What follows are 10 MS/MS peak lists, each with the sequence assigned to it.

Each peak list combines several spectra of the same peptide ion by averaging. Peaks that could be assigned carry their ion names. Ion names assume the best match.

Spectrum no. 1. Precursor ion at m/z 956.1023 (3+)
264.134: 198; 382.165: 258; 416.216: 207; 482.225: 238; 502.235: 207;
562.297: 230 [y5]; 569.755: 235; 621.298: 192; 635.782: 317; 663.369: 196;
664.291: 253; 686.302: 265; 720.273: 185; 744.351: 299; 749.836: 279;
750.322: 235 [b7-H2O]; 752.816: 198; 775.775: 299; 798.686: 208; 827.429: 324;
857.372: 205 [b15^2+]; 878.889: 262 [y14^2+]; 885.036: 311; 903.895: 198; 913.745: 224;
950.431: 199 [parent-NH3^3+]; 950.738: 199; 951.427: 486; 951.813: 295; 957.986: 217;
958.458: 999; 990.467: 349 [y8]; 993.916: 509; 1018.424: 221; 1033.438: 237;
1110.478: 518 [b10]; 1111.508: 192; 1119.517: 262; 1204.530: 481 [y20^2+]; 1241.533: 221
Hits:
1) MQQAATHINDPYIDDYYHQAC[+57.0215]LAK | 90%
Calculated monoisotopic mass: 2865.2850 Da

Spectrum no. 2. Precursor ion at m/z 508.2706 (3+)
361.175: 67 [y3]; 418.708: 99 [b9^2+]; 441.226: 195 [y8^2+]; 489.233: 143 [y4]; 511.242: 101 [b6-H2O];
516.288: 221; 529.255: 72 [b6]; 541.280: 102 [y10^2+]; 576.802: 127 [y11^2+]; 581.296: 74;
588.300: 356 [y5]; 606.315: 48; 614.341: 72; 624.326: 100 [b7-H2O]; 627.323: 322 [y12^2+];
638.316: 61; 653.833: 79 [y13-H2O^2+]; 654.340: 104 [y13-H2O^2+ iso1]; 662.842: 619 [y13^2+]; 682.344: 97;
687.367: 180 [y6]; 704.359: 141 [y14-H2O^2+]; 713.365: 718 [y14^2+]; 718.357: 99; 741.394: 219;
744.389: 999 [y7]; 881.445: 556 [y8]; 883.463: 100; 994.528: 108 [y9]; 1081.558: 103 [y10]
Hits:
1) PTATASLHGVVQADR | 99%
Calculated monoisotopic mass: 1521.7900 Da; Source protein: DIMBOA UDP-glucosyltransferase BX9 (BX9, B4G072); Location: 243-257

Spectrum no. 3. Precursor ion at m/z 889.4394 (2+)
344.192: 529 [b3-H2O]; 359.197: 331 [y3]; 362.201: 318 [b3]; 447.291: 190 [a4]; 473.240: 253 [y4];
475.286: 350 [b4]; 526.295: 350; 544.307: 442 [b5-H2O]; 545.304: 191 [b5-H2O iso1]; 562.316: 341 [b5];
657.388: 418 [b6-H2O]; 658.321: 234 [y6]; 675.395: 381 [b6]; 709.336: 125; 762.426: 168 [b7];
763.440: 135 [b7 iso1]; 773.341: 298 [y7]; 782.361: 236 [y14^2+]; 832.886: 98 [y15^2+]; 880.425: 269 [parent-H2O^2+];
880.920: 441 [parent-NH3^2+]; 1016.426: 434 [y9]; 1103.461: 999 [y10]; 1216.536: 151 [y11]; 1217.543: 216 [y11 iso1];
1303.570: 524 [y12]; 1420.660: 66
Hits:
1) LTFISLSQDDGQNPSR | 99%
Calculated monoisotopic mass: 1776.8642 Da

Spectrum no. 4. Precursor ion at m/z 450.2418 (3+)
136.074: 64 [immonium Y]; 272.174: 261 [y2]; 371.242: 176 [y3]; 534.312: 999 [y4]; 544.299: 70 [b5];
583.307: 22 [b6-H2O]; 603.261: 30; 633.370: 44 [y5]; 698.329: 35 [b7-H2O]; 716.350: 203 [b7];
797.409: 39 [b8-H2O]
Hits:
1) LTLTDGDVYVPR | 90%
Calculated monoisotopic mass: 1347.7034 Da

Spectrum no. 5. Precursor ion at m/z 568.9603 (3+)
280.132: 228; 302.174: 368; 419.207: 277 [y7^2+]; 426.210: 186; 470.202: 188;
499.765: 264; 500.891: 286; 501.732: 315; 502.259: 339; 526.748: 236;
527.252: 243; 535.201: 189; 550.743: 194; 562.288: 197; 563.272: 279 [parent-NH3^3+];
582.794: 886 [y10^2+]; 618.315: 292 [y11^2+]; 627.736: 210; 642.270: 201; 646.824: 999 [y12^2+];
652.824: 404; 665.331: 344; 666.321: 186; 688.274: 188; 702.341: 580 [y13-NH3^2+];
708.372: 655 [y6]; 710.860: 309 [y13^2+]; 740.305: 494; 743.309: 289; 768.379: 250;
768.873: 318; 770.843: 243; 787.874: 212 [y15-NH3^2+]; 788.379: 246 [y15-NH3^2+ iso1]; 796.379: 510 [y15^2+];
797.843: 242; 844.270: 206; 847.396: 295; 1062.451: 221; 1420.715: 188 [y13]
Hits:
1) LGNQGALDVEGHELPR | 90%
Calculated monoisotopic mass: 1703.8591 Da

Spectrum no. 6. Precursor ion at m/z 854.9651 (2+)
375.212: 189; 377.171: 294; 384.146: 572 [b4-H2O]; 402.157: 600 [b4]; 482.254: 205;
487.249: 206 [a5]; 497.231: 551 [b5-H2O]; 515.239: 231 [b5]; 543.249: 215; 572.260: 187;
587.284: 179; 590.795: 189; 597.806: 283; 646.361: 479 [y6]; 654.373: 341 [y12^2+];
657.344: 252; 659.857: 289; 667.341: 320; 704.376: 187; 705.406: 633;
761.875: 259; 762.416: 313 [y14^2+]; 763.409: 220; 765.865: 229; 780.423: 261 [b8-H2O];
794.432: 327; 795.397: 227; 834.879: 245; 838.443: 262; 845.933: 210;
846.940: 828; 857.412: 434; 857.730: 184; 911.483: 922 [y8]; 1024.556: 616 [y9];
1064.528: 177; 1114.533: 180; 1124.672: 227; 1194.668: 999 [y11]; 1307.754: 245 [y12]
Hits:
1) NADTIAVIHQGTLVEK | 90%
Calculated monoisotopic mass: 1707.9155 Da

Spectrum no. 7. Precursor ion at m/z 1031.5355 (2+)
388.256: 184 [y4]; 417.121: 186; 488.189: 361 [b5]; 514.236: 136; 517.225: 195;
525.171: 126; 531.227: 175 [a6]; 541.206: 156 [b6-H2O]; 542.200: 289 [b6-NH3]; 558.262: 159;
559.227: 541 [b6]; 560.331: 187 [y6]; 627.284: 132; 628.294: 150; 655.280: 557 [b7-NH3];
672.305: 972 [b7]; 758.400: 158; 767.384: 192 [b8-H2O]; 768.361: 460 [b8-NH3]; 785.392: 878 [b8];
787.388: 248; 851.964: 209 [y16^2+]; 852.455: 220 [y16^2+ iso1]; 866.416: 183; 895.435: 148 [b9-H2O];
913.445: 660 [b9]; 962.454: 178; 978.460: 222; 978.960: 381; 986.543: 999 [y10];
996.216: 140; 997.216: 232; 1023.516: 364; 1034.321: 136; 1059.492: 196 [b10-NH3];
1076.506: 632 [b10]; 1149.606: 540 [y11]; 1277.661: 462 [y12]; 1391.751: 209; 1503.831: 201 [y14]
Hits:
1) NGGMQALIQYPDITTAAVAK | 90%
Calculated monoisotopic mass: 2061.0565 Da

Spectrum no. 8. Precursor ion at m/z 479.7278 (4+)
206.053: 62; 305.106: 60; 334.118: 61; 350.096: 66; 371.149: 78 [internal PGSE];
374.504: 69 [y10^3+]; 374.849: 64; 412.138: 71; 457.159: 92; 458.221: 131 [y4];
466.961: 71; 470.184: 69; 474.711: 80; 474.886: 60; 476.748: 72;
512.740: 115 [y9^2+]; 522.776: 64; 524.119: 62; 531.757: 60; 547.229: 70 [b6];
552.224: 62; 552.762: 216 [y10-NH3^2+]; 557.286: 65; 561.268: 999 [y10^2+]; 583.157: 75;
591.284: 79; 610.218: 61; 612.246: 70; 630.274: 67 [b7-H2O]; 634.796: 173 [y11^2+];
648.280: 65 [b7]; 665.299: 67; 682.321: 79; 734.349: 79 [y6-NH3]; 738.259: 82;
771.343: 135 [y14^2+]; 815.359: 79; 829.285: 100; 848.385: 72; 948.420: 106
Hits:
1) LSSSGDTFPGSEHRPADR | 90%
Calculated monoisotopic mass: 1914.8820 Da

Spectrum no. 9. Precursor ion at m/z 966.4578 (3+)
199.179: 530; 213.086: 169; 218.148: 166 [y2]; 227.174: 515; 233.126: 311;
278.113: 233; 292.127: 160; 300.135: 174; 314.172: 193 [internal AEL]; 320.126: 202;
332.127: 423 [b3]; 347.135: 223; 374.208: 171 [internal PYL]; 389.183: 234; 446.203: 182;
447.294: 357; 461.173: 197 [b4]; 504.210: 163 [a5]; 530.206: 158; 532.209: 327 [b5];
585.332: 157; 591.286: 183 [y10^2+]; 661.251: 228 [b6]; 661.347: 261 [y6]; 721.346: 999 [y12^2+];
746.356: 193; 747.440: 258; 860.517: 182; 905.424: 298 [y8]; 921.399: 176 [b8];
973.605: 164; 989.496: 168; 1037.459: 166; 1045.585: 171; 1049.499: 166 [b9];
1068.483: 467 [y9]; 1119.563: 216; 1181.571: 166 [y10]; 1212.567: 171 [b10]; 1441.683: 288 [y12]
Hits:
1) MAEEAELFKYPFPYLYDESQEVAK | 99%
Calculated monoisotopic mass: 2896.3517 Da

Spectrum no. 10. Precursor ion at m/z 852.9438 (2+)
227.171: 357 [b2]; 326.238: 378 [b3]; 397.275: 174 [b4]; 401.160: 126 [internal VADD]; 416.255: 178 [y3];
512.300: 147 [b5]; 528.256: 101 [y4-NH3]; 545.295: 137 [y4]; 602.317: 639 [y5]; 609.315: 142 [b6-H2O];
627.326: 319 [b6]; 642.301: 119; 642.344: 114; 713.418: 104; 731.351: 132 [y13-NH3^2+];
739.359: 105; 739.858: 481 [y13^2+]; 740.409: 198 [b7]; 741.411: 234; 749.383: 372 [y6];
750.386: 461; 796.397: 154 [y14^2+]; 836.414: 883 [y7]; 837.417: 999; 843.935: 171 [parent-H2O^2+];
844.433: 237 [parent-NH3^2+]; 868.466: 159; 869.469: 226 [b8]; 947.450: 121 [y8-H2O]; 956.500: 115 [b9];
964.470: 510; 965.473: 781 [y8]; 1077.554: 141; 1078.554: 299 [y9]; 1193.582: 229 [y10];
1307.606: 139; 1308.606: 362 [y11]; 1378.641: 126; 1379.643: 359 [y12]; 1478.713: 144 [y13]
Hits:
1) LLVADDLQ[+0.9840]SFGEQLR | 99%
Calculated monoisotopic mass: 1703.8730 Da

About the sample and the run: Organism of origin: Zea mays. Dissociation method: CID.